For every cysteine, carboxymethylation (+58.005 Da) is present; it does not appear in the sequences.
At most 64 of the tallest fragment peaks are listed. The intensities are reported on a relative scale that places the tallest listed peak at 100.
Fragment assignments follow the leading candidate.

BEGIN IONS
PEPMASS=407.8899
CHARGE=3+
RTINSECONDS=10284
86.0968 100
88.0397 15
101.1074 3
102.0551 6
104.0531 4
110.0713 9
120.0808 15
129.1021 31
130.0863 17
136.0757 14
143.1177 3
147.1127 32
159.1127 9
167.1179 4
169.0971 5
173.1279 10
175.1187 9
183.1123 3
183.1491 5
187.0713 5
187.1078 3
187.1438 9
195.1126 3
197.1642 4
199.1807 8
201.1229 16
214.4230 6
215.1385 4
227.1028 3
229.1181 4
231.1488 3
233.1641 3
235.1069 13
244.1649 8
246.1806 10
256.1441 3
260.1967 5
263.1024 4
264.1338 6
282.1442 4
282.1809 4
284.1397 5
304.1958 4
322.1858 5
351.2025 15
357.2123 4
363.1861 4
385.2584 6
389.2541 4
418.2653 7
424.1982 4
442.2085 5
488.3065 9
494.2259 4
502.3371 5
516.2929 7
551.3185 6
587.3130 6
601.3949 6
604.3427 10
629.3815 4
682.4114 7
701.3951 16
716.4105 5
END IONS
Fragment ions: 147.1127 (y1+), 363.1861 (y3+), 494.2259 (y4+), 389.2541 (b3+), 502.3371 (b4+), 129.1021 (y1-H2O+), 130.0863 (y1-NH3+), 101.1074 (a1+), 86.0968 (Imm-L/I), 102.0551 (Imm-E), 104.0531 (Imm-M), 120.0808 (Imm-F)
Suggested sequence: KIFLPEMSEK, 0.99
Mods: none
Elemental formula: C56H92N12O16S
Monoisotopic mass: 1220.6475 Da
Explained intensity: 40%
Backbone bonds with an ion: 5 of 9
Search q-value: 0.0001
Measured neutral mass: 1220.648 Da

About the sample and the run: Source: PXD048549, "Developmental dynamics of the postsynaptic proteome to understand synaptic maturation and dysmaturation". Species in the dataset: Callithrix jacchus and Mus musculus. Experimental condition: health: normal; time: adult; extract: postsynaptic density fraction. Digestion of the proteins employed trypsin. Instrument: Q Exactive HF-X, HCD.